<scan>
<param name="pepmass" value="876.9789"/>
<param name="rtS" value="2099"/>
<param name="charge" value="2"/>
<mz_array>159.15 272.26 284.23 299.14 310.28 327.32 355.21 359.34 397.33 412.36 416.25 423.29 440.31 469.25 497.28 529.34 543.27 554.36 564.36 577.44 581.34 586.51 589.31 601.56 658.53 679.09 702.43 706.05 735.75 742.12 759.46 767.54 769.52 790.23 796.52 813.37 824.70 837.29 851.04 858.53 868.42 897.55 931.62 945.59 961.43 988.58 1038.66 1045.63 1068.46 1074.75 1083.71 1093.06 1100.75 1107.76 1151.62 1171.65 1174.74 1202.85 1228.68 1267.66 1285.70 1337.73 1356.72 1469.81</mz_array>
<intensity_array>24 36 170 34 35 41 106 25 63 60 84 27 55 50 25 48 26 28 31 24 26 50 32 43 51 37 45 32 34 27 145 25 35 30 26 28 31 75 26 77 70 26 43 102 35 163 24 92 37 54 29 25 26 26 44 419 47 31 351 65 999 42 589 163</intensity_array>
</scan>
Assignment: GIILAGGPESVTELGSPR
Probability correct: 99%
Runners-up: -
Chemical formula: C76H129N21O26 | Backbone bonds with an ion: 13 of 17 | Observed mass: 1751.943 Da
Marked peaks:
272.26	y2
284.23	b3
359.34	y3
397.33	b4
416.25	y4
440.31	a5
529.34	y5
554.36	a7
564.36	b7-H2O
586.51	y11²⁺
658.53	y6
759.46	y7
858.53	y8
945.59	y9
1171.65	y11
1228.68	y12
1267.66	y13-H2O
1285.70	y13
1337.73	b14
1356.72	y14
1469.81	y15

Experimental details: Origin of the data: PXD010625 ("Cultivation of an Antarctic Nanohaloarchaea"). Experimental condition: run type: fraction series; organism: Candidatus Nanohaloarchaeum antarcticus with Halorubrum lacusprofundi (enrichment co-culture); material: cells (whole cell protein extract); extract: SDS-PAGE gel slice, in-gel trypsin digest; fraction: gel slice 52-95 kDa. Peptides were produced with trypsin as the protease. Mass spectrometer used: Orbitrap Fusion Lumos. Low-resolution MS/MS; allow 0.5 m/z on fragment masses.